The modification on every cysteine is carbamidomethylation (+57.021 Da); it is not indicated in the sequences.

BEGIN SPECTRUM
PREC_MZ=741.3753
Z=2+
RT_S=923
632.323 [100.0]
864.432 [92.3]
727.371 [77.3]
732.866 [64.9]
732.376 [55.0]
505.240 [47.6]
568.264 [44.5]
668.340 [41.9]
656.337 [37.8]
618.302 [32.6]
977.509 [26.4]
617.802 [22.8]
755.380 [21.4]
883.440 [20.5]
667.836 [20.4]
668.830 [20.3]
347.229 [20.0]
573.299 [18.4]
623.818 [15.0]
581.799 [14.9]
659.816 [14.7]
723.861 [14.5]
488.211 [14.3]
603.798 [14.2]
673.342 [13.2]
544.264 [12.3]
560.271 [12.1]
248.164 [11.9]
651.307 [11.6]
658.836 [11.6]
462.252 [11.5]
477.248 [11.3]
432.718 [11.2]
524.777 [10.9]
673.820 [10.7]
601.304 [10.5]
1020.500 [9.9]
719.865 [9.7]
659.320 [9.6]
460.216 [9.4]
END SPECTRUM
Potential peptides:
1. FATNALHAGHDVTK	99%
Theoretical neutral mass: 1480.7423 Da | Matched intensity: 81% | Cleavages seen: 12 of 13 | Residues the ladder does not order: T13-K14
Interpreted peaks:
- 632.323: y12^2
- 864.432: y8
- 727.371: y7
- 732.866: p-17^2
- 732.376: p-18^2
- 505.240: b5
- 568.264: b11^2
- 656.337: y6
- 618.302: b12^2 13C
- 977.509: y9
- 617.802: b12^2
- 755.380: b7
- 883.440: b9
- 667.836: y13^2
- 347.229: y3
- 623.818: y12-17^2
- 581.799: y11^2
- 659.816: b13-17^2
- 488.211: b5-17
- 248.164: y2
- 658.836: y13-18^2
- 462.252: y4
- 432.718: y8^2
- 524.777: y10^2
- 601.304: b6-17
- 1020.500: b10
- 659.320: b13-18^2

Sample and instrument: The sample comes from Flavobacterium sp. F52. The sample: material: whole cells; medium: minimal A medium with glucose. Digestion enzyme: trypsin. The instrument in this experiment was Orbitrap Fusion.